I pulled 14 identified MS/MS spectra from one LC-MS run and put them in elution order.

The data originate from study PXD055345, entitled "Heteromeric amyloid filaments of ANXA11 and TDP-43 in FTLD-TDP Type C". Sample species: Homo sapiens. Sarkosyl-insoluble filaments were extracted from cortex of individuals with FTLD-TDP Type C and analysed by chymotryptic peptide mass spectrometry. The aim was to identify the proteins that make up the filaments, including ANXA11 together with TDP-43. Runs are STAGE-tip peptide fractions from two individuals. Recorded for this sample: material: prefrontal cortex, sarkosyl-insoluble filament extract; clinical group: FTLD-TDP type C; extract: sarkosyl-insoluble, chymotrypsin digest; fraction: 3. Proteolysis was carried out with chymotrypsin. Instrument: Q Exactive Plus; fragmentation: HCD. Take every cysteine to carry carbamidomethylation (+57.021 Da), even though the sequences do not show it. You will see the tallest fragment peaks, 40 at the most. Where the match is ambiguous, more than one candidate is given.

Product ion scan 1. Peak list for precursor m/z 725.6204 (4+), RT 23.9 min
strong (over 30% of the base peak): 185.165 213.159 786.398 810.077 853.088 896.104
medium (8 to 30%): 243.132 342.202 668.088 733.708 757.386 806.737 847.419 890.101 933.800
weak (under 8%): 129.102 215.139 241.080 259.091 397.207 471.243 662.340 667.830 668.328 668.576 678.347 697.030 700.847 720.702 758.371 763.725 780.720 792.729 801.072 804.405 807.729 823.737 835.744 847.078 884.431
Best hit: VLEEASASQAGSRKESRLESSGKNKSY as its M+1 isotope
Posterior probability: 0.90
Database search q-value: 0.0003 | From protein: ATP-binding cassette sub-family F member 3 (ABCF3, Q9NUQ8) | Residues whose order the peaks leave open: S8-E15, S16-N24, K25-Y27
Fragment ions: y25^3 at 896.10, a2 at 185.17, b2 at 213.16, y24^3 at 853.09, y23^3 at 810.08, y22^3 at 786.40, y26^3 at 933.80, y21^3 at 757.39, y20^3 at 733.71, b3 at 342.20, int(LE) at 243.13, y12^2 at 678.35, int(EE) at 259.09, int(LE-CO) at 215.14, int(EE-H2O) at 241.08, b4 at 471.24, y3 at 397.21

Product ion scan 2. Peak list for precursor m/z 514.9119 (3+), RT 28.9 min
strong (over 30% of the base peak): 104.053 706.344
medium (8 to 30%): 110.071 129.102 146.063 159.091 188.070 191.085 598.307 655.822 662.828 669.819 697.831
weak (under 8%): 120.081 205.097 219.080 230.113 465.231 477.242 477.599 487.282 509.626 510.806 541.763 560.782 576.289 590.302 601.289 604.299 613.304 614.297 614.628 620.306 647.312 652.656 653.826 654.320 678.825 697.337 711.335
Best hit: MSELENRRGQHW
Posterior probability: 0.99
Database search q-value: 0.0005 | From protein: Adenylate kinase 4, mitochondrial (AK4, P27144) | Residues whose order the peaks leave open: N6-Q10
Fragment ions: y11^2 at 706.34, Imm-M at 104.05, y10^2 at 662.83, Imm-W at 159.09, y9^2 at 598.31, b11^2 at 669.82, y11-NH3^2 at 697.83, Imm-H at 110.07, a2 at 191.09, y11-H2O^2 at 697.34, y7^2 at 477.24, y1 at 205.10, y10-NH3^2 at 654.32, b2 at 219.08, b10^2 at 601.29, y8^2 at 541.76, y10-H2O^2 at 653.83

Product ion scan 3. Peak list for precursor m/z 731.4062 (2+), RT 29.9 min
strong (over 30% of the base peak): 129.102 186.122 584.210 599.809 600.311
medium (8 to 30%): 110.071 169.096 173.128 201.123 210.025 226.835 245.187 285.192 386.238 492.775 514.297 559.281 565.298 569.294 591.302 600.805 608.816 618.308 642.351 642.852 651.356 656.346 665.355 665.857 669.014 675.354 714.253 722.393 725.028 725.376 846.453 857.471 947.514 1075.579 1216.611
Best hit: VGKTGAGKSATGNSIL as its M+1 isotope
Posterior probability: 0.99
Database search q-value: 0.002 | From protein: GTPase IMAP family member 4 (GIMAP4, Q9NUV9) | Residues whose order the peaks leave open: V1-K3, G5-A6, G7-S9, T11-N13
Fragment ions: a2 at 129.10, int(GK) at 186.12, b14-NH3^2 at 600.31, b14-H2O^2 at 599.81, b14^2 at 608.82, b4 at 386.24, b15-H2O^2 at 656.35, b14 at 1216.61, b3 at 285.19, y12 at 1075.58, y2 at 245.19, b6 at 514.30, b15^2 13C at 665.86, b10 at 857.47, int(SI) at 201.12, parent-NH3^2 at 722.39, int(SI-CO) at 173.13, b15^2 at 665.36, b13^2 at 565.30, y7 at 675.35, y10 at 947.51

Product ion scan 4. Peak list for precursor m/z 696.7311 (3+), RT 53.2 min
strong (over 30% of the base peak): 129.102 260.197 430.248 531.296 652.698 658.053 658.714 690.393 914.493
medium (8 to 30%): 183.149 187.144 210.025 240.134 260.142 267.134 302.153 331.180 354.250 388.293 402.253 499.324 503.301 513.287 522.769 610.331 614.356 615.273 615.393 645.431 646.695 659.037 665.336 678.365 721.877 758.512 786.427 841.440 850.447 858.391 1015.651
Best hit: DLRDDKDTIEKLKEKKL as its M+1 isotope
Posterior probability: 0.90
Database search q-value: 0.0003 | Residues whose order the peaks leave open: L2-D5, K6-D7, T8-I9, E10-K11, K13-E14, K16-L17
Fragment ions: y16^3 at 658.05, y2 at 260.20, b15^2 at 914.49, parent-H2O^3 at 690.39, b7 at 858.39, b14^2 at 850.45, b11^2 at 665.34, y10^2 at 615.39, y6 at 758.51, y3 at 388.29, b12^2 at 721.88, b14-H2O^2 at 841.44, y8 at 1015.65, y5 at 645.43, b5 at 615.27, y4-H2O at 499.32

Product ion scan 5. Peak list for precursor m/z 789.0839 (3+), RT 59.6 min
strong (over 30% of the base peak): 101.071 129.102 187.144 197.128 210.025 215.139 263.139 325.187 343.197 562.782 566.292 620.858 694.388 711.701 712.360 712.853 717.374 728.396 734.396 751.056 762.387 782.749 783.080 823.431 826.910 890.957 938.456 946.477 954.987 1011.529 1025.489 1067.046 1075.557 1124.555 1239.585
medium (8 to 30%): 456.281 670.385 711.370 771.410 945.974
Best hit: LTQLQKEVGKDVSDEKLRDY as its M+1 isotope
Posterior probability: 0.99
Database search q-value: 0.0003 | From protein: Citrate synthase, mitochondrial (CS, O75390) | Residues whose order the peaks leave open: G9-K10, L17-Y20
Fragment ions: parent-NH3^3 at 783.08, y8 at 1025.49, y17^2 at 1011.53, y19^3 at 751.06, b3-H2O at 325.19, y15^2 at 890.96, y6 at 823.43, b3 at 343.20, y9^2 at 562.78, parent-H2O^3 at 782.75, Imm-Q at 101.07, a2 at 187.14, y16^2 at 954.99, y16-NH3^2 at 946.48, b2 at 215.14, y10 at 1239.59, y18^3 at 717.37, y18^2 at 1075.56, y9 at 1124.56, y14^2 at 826.91, y13^2 at 762.39, y12^2 at 712.85, y7 at 938.46, y18-NH3^2 at 1067.05, y4 at 566.29, b2-H2O at 197.13, y5 at 694.39, b14^2 at 771.41, b12^2 at 670.39, b4 at 456.28, y16-H2O^2 at 945.97

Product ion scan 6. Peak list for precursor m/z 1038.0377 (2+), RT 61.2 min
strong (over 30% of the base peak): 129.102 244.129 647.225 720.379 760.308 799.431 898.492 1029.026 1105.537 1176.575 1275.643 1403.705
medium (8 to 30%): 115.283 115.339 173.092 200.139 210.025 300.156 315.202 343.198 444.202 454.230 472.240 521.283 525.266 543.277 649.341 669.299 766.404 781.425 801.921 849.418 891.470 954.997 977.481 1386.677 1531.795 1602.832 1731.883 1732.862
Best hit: TAAVEAKQVAQQEAQRAQF as its M+1 isotope
Posterior probability: 0.99
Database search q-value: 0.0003 | From protein: Prohibitin-2 (PHB2, Q99623) | Residues whose order the peaks leave open: T1-A2, R16-Q18
Fragment ions: y10 at 1176.58, y12 at 1403.71, b3 at 244.13, y11 at 1275.64, parent-NH3^2 at 1029.03, b8 at 799.43, b9 at 898.49, y9 at 1105.54, y6 at 720.38, y13 at 1531.80, b6 at 543.28, y8 at 977.48, b5 at 472.24, b2 at 173.09, y14^2 at 801.92, b4 at 343.20, b18^2 at 955.00, y7 at 849.42, a4 at 315.20, y14 at 1602.83, y15 at 1731.88, y13^2 at 766.40, y12-NH3 at 1386.68, y5 at 649.34, y4 at 521.28, b6-H2O at 525.27, b8-H2O at 781.43, int(AVE) at 300.16, b5-H2O at 454.23, int(AK) at 200.14

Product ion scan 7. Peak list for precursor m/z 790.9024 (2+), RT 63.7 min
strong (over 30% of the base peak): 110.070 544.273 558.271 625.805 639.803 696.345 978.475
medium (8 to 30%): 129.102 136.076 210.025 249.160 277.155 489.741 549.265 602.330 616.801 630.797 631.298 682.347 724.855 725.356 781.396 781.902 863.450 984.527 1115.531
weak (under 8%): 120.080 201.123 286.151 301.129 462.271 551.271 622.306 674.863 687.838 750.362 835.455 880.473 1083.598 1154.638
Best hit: ERHQAQIDHYLGL as its M+1 isotope
Posterior probability: 0.98
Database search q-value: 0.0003 | From protein: Reticulon-4 (RTN4, Q9NQC3) | Residues whose order the peaks leave open: E1-R2, H3-Q4
Fragment ions: b9^2 at 558.27, b10^2 at 639.80, b8 at 978.48, Imm-H at 110.07, b11^2 at 696.35, Imm-Y at 136.08, b12^2 13C at 725.36, b8^2 at 489.74, b9 at 1115.53, b9-H2O^2 at 549.27, parent-H2O^2 13C at 781.90, b12^2 at 724.86, b7 at 863.45, parent-H2O^2 at 781.40, int(YL-CO) at 249.16, b10-H2O^2 13C at 631.30, y5 at 602.33, int(YL) at 277.16, b10-H2O^2 at 630.80, a7 at 835.46, int(HY) at 301.13, b11-NH3^2 at 687.84, b5 at 622.31, b2 at 286.15, b4 at 551.27, b6 at 750.36

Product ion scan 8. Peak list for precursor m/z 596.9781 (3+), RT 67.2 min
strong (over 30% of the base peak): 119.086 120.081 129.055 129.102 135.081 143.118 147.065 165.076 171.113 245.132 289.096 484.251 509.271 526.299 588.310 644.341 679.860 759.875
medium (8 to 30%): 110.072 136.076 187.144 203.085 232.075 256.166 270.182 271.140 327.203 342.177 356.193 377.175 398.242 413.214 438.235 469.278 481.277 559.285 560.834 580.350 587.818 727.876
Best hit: GLVCAGLADM[Oxidation]ARPAEKL as its M+1 isotope
Posterior probability: 0.90
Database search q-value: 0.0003 | From protein: Mitochondrial pyruvate carrier 2 (MPC2, O95563) | Residues whose order the peaks leave open: G1-L2, G6-L7, A8-L17
Fragment ions: a2 at 143.12, b2 at 171.11, y13^2 at 679.86, y12^2 at 644.34, y14^2 at 759.88, y10^2 at 559.29, y14-CH4SO^2 at 727.88, b3 at 270.18

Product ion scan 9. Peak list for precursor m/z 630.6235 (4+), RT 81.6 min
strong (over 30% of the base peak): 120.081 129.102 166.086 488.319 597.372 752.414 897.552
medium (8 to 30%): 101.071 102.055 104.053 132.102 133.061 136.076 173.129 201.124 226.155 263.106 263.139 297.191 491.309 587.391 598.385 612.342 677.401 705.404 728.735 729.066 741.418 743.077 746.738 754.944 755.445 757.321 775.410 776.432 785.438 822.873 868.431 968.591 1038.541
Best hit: KKTLLGDGPVVTDPKAPNVVVTRL as its M+2 isotope
Posterior probability: 0.90
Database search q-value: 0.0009 | From protein: Rho GDP-dissociation inhibitor 2 (ARHGDIB, P52566) | Residues whose order the peaks leave open: T3-V10, T12-D13, P14-K15, P17-V19, V21-R23
Fragment ions: b2^2 at 129.10, y11^2 at 597.37, y4 at 488.32, y8 at 897.55, y1 at 132.10, y5 at 587.39, y14^2 13C at 755.45, y14^2 at 754.94, y9 at 968.59, y13^2 at 705.40, int(PKA) at 297.19

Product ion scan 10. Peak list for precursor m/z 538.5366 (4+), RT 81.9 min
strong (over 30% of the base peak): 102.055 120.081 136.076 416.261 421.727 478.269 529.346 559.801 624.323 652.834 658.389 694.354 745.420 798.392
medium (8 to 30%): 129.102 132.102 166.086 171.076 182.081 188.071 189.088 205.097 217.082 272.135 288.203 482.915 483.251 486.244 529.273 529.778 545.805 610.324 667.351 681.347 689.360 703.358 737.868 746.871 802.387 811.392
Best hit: RDARITEIYEGTSEIQRL as its M+1 isotope
Posterior probability: 0.99
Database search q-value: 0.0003 | From protein: Short-chain specific acyl-CoA dehydrogenase, mitochondrial (ACADS, P16219) | Residues whose order the peaks leave open: R1-D2, A3-E7
Fragment ions: y4 at 529.35, y3 at 416.26, b11^2 at 652.83, b10^2 at 624.32, b9^2 at 559.80, b8^2 at 478.27, y5 at 658.39, Imm-Y at 136.08, y6 at 745.42, b7^2 at 421.73, Imm-E at 102.06, b12-H2O^2 at 694.35, b14^2 at 811.39, b13-H2O^2 at 737.87, b12^2 at 703.36, b2 at 272.14, y2 at 288.20, b14-H2O^2 at 802.39, int(SE) at 217.08, y1 at 132.10, int(TS) at 189.09, int(TS-H2O) at 171.08, b13^2 at 746.87

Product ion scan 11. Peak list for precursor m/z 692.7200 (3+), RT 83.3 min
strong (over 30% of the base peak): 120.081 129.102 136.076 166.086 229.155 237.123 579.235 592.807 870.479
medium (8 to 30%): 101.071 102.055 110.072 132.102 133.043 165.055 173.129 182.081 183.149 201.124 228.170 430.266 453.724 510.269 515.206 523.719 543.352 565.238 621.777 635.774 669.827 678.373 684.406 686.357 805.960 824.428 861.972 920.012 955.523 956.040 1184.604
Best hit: VKVELDKKVQSLQDEVAF as its M+1 isotope
Posterior probability: 0.90
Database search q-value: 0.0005 | From protein: Neurofilament medium polypeptide (NEFM, P07197) | Residues whose order the peaks leave open: V1-K2, V3-D14
Fragment ions: y1 at 166.09, Imm-F at 120.08, y2 at 237.12, b15^2 at 870.48, b16^2 at 920.01, b14^2 at 805.96, b2 at 228.17, Imm-Q at 101.07, b17^2 at 955.52, b15-NH3^2 at 861.97, Imm-E at 102.06

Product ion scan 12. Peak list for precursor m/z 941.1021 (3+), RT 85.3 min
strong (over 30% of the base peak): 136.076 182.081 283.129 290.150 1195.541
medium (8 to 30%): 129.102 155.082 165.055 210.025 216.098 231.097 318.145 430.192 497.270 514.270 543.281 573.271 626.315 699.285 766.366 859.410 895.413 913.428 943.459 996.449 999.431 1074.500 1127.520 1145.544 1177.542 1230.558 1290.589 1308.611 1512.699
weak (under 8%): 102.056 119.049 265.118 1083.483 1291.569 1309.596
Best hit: ATEQLSTGASQAYPGYPVGSGVEGTETY as its M+1 isotope
Posterior probability: 0.90
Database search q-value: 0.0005 | From protein: Synaptogyrin-3 (SYNGR3, O43761) | Residues whose order the peaks leave open: A1-Q4, S6-A9, S10-Q11, P14-Y16, P17-V18, G19-V22, E23-E26
Fragment ions: Imm-Y at 136.08, y2 at 283.13, y1 at 182.08, y12 at 1195.54, int(YPG) at 318.15, b2-H2O at 155.08, b12 at 1145.54, y15 at 1512.70, b5 at 543.28, int(PGYPV) at 514.27, b4 at 430.19, int(SQ) at 216.10, int(PVGSGV) at 497.27, b9 at 859.41, b13 at 1308.61, int(TE) at 231.10, y12-H2O at 1177.54, y10 at 999.43, b13-H2O at 1290.59, y6 at 699.29, b11 at 1074.50, b12-H2O at 1127.52, y2-H2O at 265.12, b13-NH3 at 1291.57, Imm-E at 102.06

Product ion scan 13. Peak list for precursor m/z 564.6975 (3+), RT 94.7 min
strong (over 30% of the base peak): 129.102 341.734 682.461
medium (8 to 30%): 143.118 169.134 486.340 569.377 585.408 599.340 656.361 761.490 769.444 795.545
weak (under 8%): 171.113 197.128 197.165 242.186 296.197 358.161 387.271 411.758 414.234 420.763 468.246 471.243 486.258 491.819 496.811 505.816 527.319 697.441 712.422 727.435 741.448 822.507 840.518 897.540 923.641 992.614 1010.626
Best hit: AVKDLEIKIPVVVRL
Posterior probability: 0.99
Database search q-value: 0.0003 | From protein: Succinate--CoA ligase [ADP-forming] subunit beta, mitochondrial (SUCLA2, Q9P2R7) | Residues whose order the peaks leave open: A1-V2, V13-L15
Fragment ions: y6 at 682.46, y6^2 at 341.73, a2 at 143.12, b7 at 769.44, y4 at 486.34, y13^2 at 761.49, y7 at 795.55, b6 at 656.36, y5 at 585.41, int(PV-CO) at 169.13, b9^2 at 505.82, int(PV) at 197.13, b8 at 897.54, int(IK) at 242.19, b2 at 171.11, int(DLE) at 358.16, y8 at 923.64, b4 at 414.23, int(KDLE) at 486.26, y12^2 at 697.44, b9 at 1010.63, b5 at 527.32, b9-H2O^2 at 496.81, y3 at 387.27, int(DLEI) at 471.24, b9-H2O at 992.61, a7 at 741.45, int(PVV) at 296.20

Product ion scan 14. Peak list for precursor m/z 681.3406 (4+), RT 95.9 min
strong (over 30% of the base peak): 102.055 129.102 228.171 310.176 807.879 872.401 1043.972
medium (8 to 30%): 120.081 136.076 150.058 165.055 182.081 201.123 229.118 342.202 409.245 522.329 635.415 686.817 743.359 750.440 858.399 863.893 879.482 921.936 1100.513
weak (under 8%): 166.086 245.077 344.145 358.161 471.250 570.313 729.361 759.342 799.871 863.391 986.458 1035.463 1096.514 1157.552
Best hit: VKENQQEEARCLEEVEDLIVKY as its M+1 isotope
Posterior probability: 0.98
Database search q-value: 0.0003 | From protein: 4-aminobutyrate aminotransferase, mitochondrial (ABAT, P80404) | Residues whose order the peaks leave open: V1-K2, E3-C11
Fragment ions: b14^2 at 872.40, y2 at 310.18, b17^2 at 1043.97, b13^2 at 807.88, b2 at 228.17, Imm-E at 102.06, y3 at 409.25, b15^2 at 921.94, y4 at 522.33, y1 at 182.08, y6 at 750.44, b12^2 at 743.36, y7 at 879.48, Imm-Y at 136.08, int(EV-CO) at 201.12, int(EV) at 229.12, int(DLI) at 342.20, b14-NH3^2 at 863.89, b18^2 at 1100.51, y5 at 635.42, b11^2 at 686.82, int(EEV) at 358.16, b16^2 at 986.46, b17-NH3^2 at 1035.46, int(ED) at 245.08, b14-H2O^2 at 863.39, int(VED) at 344.15